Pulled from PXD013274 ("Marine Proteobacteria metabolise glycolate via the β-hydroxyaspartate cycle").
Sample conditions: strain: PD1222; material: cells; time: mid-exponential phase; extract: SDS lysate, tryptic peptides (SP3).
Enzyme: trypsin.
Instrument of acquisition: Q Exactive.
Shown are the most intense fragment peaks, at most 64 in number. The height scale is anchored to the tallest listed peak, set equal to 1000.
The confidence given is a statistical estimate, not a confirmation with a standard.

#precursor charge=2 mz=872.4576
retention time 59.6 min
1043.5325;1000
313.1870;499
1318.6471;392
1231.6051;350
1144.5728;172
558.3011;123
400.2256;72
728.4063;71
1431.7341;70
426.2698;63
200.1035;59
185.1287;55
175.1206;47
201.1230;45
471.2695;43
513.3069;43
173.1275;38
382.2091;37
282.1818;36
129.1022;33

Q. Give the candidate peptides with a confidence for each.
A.
#1 LAQLSSTPSMGISAGPAR (very high, 99%)

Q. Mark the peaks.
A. internal-LS-CO at 173.1275, y(1) at 175.1206, b(2) at 185.1287, internal-AQ at 200.1035, internal-LS at 201.1230, b(3) at 313.1870, y(4) at 400.2256, b(4) at 426.2698, y(5) at 471.2695, b(5) at 513.3069, y(6) at 558.3011, y(8) at 728.4063, y(11) at 1043.5325, y(12) at 1144.5728, y(13) at 1231.6051, y(14) at 1318.6471, y(15) at 1431.7341

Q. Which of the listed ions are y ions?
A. y1, y4, y5, y6, y8, y11, y12, y13, y14 and y15.

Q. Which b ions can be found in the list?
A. b2, b3, b4 and b5.

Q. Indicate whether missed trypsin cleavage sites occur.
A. The peptide contains none.